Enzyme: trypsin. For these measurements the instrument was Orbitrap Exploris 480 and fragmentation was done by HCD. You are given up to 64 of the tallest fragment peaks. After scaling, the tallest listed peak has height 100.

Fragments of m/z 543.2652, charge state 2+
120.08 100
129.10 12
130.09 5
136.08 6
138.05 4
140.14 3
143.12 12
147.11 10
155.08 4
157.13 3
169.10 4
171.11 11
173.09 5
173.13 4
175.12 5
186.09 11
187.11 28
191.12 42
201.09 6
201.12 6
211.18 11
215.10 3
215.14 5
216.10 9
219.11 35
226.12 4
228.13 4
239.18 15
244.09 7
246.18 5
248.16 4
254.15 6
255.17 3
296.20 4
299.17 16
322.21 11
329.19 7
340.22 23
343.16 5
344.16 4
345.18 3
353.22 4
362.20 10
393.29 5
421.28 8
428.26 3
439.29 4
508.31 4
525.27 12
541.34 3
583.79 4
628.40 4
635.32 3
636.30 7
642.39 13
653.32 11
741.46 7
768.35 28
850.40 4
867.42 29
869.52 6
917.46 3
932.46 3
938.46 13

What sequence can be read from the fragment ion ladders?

The 2+ precursor ion, m/z 543.2652, has neutral mass 1084.516 Da.

y ladder as read from the C-terminus, with water plus a proton (19.018) as the base:
y1 147.11: +128.09 = K
y2 248.16: +101.05 = T
y3 362.20: +114.04 = N
y4 525.27: +163.07 = Y
y5 653.32: +128.05 = Q
y6 768.35: +115.03 = D
y7 867.42: +99.07 = V
y8 938.46: +71.04 = A
Last y ion to whole peptide (MH+): 147.06 = F

FAVDQYNTK matches; calculated mass 1084.519 Da.

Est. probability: 99%
Matched peaks: 147.11 (y1) | 248.16 (y2) | 362.20 (y3) | 525.27 (y4) | 653.32 (y5) | 768.35 (y6) | 867.42 (y7) | 938.46 (y8) | 219.11 (b2) | 129.10 (y1-H2O) | 130.09 (y1-NH3) | 345.18 (y3-NH3) | 635.32 (y5-H2O) | 636.30 (y5-NH3) | 850.40 (y7-NH3) | 191.12 (a2) | 143.12 (internal-AV-CO) | 171.11 (internal-AV) | 187.11 (internal-VD-CO) | 215.10 (internal-VD) | 216.10 (internal-NT) | 244.09 (internal-DQ) | 343.16 (internal-VDQ) | 120.08 (imm F) | 136.08 (imm Y)